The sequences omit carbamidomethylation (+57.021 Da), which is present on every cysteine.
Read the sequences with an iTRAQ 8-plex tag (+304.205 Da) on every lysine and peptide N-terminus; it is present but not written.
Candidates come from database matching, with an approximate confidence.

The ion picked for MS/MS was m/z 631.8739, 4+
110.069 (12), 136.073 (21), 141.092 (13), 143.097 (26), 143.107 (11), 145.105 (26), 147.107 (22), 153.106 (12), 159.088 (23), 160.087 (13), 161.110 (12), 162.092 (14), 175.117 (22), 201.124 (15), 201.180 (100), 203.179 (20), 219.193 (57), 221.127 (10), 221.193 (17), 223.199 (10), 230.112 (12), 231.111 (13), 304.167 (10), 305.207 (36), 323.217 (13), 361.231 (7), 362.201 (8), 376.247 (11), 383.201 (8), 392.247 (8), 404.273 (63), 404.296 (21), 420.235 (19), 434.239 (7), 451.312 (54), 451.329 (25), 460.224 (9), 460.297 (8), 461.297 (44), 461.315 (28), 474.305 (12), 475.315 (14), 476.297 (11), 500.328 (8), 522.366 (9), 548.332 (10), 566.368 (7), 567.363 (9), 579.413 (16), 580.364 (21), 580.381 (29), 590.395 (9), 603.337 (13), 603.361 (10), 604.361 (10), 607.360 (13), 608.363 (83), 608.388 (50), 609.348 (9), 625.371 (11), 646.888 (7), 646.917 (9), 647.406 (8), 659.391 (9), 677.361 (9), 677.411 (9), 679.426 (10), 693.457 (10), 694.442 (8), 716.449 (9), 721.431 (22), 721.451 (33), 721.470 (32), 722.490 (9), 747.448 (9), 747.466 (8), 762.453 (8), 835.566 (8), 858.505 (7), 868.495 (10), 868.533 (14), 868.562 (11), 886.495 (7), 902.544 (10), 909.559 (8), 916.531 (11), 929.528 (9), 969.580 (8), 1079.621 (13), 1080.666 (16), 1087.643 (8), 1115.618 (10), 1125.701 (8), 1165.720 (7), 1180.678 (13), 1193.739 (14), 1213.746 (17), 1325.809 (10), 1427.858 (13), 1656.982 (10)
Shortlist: {"VGFIFTQTISQDKK": "near certain"}
Monoisotopic mass: 2523.4829 Da
Precursor error: -6.5 ppm
Matched intensity: 26%
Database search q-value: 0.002
Precursor neutral mass: 2523.466 Da
Residues the ladder does not order: T8-I9, Q11-K13
Interpreted peaks: 451.312 (y1), 376.247 (y4+++), 1213.746 (y5), 607.360 (y5++), 1427.858 (y7), 1656.982 (y9), 404.273 (b1), 461.297 (b2), 608.363 (b3), 721.451 (b4), 868.533 (b5), 969.580 (b6), 1079.621 (b7-H2O), 1180.678 (b8-H2O), 580.381 (a3), 693.457 (a4)

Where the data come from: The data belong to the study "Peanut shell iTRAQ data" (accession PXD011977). The material is from Arachis hypogaea. Sample conditions: run type: fraction series; material: shell; extract: high-pH reversed-phase peptide fraction; itraq channels: mixed treatment conditions. Proteolysis: trypsin. Analysis was carried out on TripleTOF 5600.